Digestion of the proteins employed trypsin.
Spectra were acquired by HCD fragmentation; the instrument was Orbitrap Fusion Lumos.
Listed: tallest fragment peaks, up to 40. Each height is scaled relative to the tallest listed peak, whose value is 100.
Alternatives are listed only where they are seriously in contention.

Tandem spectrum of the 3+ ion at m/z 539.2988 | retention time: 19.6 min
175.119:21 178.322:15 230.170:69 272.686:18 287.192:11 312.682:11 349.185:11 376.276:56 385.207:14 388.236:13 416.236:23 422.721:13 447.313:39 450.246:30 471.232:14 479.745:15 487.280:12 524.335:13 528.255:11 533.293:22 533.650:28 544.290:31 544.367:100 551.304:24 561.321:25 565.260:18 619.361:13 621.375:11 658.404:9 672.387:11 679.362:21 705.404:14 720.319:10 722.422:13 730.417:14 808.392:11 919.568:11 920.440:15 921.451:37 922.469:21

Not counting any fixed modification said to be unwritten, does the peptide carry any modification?
Yes, a TMT 6/10/11-plex tag on K5 and a TMT 6/10/11-plex tag on K12.

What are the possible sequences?
ADAGK(tmt)DGNNPAK(tmt) (high)

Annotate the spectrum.
y1 376.276; y2 447.313; y3 544.367; y3²⁺ 272.686; y4 658.404; b5 672.387; b7²⁺ 422.721; b8²⁺ 479.745; b6-H2O²⁺ 385.207; b8-NH3²⁺ 471.232; b9-NH3²⁺ 528.255; p-H2O³⁺ 533.293; whole tag 230.170

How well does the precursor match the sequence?
Compared with the calculated m/z (539.2983), the error amounts to +0.9 ppm.

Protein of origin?
High mobility group nucleosome-binding domain-containing protein 4 (HMGN4, O00479), residues 60 to 71.

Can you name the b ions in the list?
b5, b7 and b8.